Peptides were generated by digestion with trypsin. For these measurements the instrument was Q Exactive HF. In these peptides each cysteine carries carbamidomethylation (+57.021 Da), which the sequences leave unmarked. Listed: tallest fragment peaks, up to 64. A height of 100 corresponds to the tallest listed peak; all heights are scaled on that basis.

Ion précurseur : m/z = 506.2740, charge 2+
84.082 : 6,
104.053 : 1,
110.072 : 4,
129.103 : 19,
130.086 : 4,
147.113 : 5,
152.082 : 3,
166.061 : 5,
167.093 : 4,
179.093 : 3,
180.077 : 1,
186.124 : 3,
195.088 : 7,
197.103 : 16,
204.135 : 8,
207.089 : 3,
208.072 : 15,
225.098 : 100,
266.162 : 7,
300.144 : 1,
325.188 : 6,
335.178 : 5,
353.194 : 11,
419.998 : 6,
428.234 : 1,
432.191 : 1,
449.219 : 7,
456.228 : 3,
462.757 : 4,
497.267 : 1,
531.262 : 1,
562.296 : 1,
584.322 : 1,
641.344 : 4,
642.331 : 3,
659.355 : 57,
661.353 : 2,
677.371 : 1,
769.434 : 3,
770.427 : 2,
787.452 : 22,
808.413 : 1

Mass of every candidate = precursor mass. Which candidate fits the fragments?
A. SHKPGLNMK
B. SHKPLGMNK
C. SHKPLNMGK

SHKPLNMGK, option C.

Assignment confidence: 99%
Peak assignments: 84.082 = Imm-K-NH3, 104.053 = Imm-M, 110.072 = Imm-H, 129.103 = y1-H2O, 130.086 = y1-NH3, 147.113 = y1, 186.124 = y2-H2O, 197.103 = a2, 204.135 = y2, 207.089 = b2-H2O, 225.098 = b2, 266.162 = int HK, 325.188 = int PLN, 335.178 = y3, 353.194 = b3, 432.191 = y4-NH3, 449.219 = y4, 456.228 = int PLNM, 462.757 = y8 2+, 497.267 = precursor-H2O 2+, 562.296 = y5, 642.331 = y6-NH3, 659.355 = y6, 677.371 = b6, 770.427 = y7-NH3, 787.452 = y7, 808.413 = b7